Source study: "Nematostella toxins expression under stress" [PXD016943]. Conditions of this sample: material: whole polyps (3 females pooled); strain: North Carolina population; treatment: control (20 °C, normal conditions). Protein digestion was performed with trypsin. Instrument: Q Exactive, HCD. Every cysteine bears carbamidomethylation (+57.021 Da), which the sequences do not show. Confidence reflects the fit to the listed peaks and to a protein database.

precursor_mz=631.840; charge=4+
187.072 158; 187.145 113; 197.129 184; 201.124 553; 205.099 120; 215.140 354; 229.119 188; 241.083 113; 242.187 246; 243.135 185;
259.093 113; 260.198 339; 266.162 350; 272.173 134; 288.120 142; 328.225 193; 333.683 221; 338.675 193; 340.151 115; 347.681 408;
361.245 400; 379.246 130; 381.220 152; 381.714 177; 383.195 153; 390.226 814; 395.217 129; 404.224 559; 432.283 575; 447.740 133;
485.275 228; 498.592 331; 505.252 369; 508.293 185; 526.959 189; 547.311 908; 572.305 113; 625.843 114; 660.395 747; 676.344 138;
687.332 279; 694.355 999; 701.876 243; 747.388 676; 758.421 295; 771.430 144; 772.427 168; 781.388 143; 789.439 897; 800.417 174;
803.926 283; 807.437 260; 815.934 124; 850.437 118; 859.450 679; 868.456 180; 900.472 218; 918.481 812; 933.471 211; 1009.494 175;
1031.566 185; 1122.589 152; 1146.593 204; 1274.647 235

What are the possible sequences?
HKLEGEISDLKQDIEELDATLK - confident

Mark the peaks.
260.198 → y2
361.245 → y3
432.283 → y4
547.311 → y5
660.395 → y6
789.439 → y7
918.481 → y8
1031.566 → y9
1146.593 → y10
1274.647 → y11
701.876 → y12^2+
758.421 → y13^2+
815.934 → y14^2+
859.450 → y15^2+
266.162 → b2
379.246 → b3
508.293 → b4
694.355 → b6
347.681 → b6^2+
807.437 → b7
404.224 → b7^2+
447.740 → b8^2+
1009.494 → b9
505.252 → b9^2+
1122.589 → b10
625.843 → b11^2+
747.388 → b13^2+
498.592 → b13^3+
803.926 → b14^2+
868.456 → b15^2+
242.187 → y2-18
771.430 → y7-18
900.472 → y8-18
850.437 → y15-18^2+
676.344 → b6-18
338.675 → b6-18^2+
187.072 → int(EG)
187.145 → int(TL-28)
197.129 → int(TL-18)
201.124 → int(IS)
215.140 → int(TL)
229.119 → int(DL)
241.083 → int(EE-18)
243.135 → int(LE)
259.093 → int(EE)
288.120 → int(DAT)
485.275 → int(DLKQ)

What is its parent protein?
Myosin motor domain-containing protein (NEMVEDRAFT_v1g60683, A7RUF8), residues 223 to 244.

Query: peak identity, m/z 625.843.
For m/z 625.843, the assignment is b11^2+: the first 11 residues (HKLEGEISDLK), charge 2+.